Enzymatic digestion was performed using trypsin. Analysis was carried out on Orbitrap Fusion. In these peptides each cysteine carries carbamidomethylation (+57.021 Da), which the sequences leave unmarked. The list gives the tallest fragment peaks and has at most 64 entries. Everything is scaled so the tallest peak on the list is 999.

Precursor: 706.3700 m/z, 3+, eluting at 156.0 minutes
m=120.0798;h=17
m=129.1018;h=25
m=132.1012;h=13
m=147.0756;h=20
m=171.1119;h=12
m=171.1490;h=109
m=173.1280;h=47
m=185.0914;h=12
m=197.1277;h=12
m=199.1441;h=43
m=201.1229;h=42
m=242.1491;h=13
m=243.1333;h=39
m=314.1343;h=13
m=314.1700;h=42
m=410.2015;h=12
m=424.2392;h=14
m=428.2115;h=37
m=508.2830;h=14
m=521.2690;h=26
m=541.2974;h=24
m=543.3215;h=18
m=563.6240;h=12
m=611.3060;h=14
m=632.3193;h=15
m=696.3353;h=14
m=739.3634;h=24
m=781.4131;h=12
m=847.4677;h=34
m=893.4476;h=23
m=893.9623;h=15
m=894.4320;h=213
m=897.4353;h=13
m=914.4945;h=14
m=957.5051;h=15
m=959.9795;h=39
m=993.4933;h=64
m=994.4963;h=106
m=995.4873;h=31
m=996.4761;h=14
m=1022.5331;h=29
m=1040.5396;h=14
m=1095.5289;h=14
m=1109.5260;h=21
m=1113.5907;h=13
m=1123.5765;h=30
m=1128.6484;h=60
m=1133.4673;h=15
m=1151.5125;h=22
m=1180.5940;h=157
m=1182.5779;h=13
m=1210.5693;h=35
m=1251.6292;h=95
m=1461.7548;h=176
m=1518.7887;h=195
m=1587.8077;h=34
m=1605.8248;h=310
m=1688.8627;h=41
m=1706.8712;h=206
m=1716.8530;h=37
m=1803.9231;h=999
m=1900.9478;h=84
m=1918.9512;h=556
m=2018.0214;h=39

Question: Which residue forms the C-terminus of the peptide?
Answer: That is arginine (R).

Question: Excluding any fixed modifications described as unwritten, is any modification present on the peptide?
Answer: No reportable modification.

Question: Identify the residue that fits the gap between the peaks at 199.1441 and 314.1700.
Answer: The gap equals 115.0259 and corresponds to aspartate (D), which has a residue mass of 115.0269.

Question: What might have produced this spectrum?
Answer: VVDPTSGPLAGTKPTEAYTGR (0.99)

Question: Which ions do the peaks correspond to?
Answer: 696.3353 y6, 894.4320 y8, 1022.5331 y9, 1123.5765 y10, 1180.5940 y11, 1251.6292 y12, 1518.7887 y15, 1605.8248 y16, 1706.8712 y17, 1803.9231 y18, 1918.9512 y19, 959.9795 y19²⁺, 2018.0214 y20, 199.1441 b2, 314.1700 b3, 1587.8077 y16-H2O, 1688.8627 y17-H2O, 1900.9478 y19-H2O, 171.1490 a2, 242.1491 internal LAG, 314.1343 internal DPT